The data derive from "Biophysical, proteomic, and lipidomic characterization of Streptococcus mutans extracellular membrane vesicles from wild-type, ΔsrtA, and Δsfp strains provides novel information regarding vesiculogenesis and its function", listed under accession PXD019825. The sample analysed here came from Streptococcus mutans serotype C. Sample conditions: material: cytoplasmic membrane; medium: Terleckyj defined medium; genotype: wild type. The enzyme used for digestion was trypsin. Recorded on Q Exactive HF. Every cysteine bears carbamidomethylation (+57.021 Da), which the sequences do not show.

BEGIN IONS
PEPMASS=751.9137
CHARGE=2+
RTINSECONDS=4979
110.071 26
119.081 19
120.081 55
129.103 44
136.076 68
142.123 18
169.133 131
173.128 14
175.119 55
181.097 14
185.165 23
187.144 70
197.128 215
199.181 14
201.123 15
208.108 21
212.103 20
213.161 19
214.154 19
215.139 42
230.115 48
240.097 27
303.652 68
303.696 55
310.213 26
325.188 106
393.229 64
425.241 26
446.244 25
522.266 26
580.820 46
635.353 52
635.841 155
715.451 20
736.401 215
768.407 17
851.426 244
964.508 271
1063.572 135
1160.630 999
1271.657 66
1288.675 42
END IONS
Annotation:
* 1160.630 = y10
* 964.508 = y8
* 851.426 = y7
* 736.401 = y6
* 197.128 = b2-H2O
* 635.841 = y11-H2O++
* 1063.572 = y9
* 325.188 = b3-H2O
* 187.144 = a2
* 1271.657 = y11-NH3
* 393.229 = y3
* 175.119 = y1
* 120.081 = imm F
* 635.353 = y5
* 230.115 = internal TQ
* 580.820 = y10++
* 215.139 = b2
* 522.266 = y4
* 310.213 = internal PVI
* 425.241 = internal PVID
* 185.165 = internal VI-CO
* 212.103 = internal TQ-H2O
* 213.161 = internal VI
Possible peptides:
* ITQPVIDTLEFAR - 0.99
Precursor mass error: -0.8 ppm | Matched intensity: 82% | From protein: DNA polymerase III PolC-type (polC, Q8DWE0) | Location: 530-542 | Precursor neutral mass: 1501.813 Da